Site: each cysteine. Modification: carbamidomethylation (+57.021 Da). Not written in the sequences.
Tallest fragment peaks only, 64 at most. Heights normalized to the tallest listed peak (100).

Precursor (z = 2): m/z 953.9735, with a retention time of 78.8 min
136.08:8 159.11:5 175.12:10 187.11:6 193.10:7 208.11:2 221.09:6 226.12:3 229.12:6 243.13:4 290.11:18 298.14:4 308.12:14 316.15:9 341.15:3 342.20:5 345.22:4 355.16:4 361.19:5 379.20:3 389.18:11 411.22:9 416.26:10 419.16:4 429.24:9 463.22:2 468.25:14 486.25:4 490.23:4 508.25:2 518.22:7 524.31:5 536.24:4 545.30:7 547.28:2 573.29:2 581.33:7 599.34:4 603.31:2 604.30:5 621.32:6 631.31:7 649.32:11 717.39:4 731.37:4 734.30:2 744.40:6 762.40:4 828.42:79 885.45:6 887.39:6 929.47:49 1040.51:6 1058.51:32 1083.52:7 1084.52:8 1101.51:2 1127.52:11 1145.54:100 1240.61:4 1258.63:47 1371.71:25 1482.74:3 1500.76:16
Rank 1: GYSVELLSETPGEEAGIR
Conf.: 99%
Modifications: none
Formula: C82H131N21O31
Calculated monoisotopic mass: 1905.9320 Da
Precursor error: +0.2 ppm
Cleavages seen: 14 of 17
Protein match: Peptide chain release factor 2 (prfB, A1B318)
Species: Paracoccus denitrificans
Measured neutral mass: 1905.932 Da
Stretches of unproven order: G1-Y2, G12-E13, G16-I17
Identified fragments: immonium Y = 136.08, internal SV-CO = 159.11, y1 = 175.12, internal SV = 187.11, a2 = 193.10, b2 = 221.09, internal VE = 229.12, internal EL = 243.13, b3-H2O = 290.11, internal SVE-H2O = 298.14, b3 = 308.12, internal SVE = 316.15, internal VEL = 342.20, y3 = 345.22, b4-H2O = 389.18, y4 = 416.26, internal SVEL = 429.24, b5-H2O = 518.22, b5 = 536.24, y5 = 545.30, a6 = 621.32, b6-H2O = 631.31, b6 = 649.32, y7 = 731.37, b7-H2O = 744.40, b7 = 762.40, y8 = 828.42, y9 = 929.47, y10-H2O = 1040.51, y10 = 1058.51, y11-H2O = 1127.52, y11 = 1145.54, y12-H2O = 1240.61, y12 = 1258.63, y13 = 1371.71, y14-H2O = 1482.74, y14 = 1500.76

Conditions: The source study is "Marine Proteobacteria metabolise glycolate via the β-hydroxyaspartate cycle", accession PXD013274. Sample origin: Paracoccus denitrificans PD1222. Recorded for this sample: strain: PD1222; material: cells; time: mid-exponential phase; extract: SDS lysate, tryptic peptides (SP3). Proteolytic enzyme: trypsin. The instrument in this experiment was Q Exactive.